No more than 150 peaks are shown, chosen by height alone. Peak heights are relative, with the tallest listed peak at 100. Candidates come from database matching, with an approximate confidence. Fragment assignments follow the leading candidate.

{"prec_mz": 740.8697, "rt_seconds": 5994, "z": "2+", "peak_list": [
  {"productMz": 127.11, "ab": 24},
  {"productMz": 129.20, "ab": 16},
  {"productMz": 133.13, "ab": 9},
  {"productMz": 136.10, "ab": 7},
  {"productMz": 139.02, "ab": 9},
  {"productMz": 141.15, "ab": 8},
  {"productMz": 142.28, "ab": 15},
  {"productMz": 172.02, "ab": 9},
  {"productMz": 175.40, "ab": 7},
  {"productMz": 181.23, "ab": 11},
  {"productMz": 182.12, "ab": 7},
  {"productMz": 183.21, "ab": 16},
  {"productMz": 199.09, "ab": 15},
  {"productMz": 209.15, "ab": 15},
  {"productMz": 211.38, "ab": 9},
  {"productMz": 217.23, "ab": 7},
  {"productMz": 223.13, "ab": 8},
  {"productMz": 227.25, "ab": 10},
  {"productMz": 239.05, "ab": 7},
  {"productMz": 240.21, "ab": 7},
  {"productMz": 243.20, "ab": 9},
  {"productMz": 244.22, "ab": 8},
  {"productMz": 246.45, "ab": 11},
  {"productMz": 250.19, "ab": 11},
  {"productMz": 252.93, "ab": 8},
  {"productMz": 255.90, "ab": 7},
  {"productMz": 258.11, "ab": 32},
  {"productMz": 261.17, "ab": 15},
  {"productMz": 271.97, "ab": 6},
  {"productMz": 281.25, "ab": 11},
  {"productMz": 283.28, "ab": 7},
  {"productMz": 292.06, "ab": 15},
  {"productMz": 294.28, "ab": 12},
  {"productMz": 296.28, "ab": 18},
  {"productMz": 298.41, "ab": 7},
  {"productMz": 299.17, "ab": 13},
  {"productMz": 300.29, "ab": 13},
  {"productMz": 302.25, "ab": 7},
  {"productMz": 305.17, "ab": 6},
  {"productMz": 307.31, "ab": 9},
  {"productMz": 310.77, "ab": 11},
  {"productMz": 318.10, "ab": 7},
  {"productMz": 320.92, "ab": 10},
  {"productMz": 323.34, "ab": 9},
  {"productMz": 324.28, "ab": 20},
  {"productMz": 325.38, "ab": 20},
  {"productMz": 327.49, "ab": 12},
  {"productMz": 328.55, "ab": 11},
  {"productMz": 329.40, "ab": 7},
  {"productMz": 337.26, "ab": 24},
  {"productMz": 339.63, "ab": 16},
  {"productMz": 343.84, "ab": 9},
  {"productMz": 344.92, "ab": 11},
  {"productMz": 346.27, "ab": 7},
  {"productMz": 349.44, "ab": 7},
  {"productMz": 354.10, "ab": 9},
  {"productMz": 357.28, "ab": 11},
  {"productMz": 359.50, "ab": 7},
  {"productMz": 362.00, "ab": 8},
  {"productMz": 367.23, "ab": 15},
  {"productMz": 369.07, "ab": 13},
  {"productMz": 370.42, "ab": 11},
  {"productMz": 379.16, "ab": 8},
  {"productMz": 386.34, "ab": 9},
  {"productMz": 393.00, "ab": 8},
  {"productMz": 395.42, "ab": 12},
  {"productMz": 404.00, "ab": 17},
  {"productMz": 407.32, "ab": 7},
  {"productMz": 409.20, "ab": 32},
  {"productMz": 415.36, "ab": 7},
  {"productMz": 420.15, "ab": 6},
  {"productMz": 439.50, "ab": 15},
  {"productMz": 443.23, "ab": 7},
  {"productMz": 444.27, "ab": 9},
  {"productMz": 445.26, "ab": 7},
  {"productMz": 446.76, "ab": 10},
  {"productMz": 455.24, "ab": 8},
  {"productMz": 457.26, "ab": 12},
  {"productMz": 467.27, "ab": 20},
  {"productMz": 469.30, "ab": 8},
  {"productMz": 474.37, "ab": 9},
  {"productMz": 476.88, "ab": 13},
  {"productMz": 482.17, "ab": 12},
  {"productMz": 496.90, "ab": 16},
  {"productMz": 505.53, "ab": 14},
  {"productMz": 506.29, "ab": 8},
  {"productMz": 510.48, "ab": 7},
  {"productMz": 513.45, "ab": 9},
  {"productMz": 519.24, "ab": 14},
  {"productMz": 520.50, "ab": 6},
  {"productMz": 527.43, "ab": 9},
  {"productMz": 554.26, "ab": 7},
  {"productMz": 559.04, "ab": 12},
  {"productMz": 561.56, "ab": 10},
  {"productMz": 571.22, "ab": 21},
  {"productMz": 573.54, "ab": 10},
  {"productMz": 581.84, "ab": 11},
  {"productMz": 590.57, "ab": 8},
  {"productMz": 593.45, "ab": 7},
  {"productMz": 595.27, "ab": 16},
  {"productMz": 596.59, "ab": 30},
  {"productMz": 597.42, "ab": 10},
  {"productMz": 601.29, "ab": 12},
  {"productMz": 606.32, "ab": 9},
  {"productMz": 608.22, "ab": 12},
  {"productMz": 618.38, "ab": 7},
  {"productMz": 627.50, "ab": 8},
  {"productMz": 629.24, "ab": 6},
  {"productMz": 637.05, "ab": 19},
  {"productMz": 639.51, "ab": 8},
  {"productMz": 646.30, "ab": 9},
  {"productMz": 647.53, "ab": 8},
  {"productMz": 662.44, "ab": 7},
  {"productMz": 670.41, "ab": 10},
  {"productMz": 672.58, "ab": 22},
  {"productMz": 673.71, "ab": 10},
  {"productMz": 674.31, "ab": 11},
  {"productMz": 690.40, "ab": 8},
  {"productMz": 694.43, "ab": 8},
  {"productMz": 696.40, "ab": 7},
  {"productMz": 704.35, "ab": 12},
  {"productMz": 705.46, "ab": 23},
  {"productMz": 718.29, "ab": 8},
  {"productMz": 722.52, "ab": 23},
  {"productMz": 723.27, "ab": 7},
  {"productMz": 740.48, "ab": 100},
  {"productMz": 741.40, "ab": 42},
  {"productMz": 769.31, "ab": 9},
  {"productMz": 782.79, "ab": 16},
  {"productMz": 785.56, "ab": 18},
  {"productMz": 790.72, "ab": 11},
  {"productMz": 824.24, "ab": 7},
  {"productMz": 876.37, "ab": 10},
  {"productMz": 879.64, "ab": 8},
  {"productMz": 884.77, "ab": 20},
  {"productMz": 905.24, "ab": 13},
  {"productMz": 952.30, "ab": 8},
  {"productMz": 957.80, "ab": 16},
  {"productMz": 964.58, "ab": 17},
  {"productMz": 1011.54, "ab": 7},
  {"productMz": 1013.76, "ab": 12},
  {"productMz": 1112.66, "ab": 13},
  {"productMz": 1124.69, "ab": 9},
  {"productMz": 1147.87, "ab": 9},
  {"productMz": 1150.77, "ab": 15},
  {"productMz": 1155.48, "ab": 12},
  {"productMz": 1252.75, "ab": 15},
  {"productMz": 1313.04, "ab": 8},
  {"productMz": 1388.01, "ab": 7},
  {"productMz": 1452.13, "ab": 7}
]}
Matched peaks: 294.28 -> y2 +FK | 457.26 -> y3 +Y | 601.29 -> y5 +SG | 672.58 -> y6 +A | 785.56 -> y7 +L | 884.77 -> y8 +V | 443.23 -> y8^2 | 1013.76 -> y9 +E | 211.38 -> b2 +(pyro)-QV | 696.40 -> b6 | 323.34 -> b3-17 | 183.21 -> a2 | 136.10 -> imm. Y | 673.71 -> y6 13C
Ranking:
- (pyro)-QVEQEVLASGYFK [90%]
Modifications: cyclisation to pyroglutamate on the N-terminus | Formula: C68H101N15O22 | Calculated monoisotopic mass: 1479.7246 Da | Explained intensity: 9% | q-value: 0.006 | Protein's organism: Deinococcus radiodurans | Order not fixed by the main ion series: Q1-V2, E3-Q4, S9-G10, F12-K13

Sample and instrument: The sample was taken from Deinococcus radiodurans R1 = ATCC 13939 = DSM 20539. Proteolysis was carried out with trypsin. The peptide ions were fragmented by HCD. MS2 resolution: low (0.5 m/z tolerance).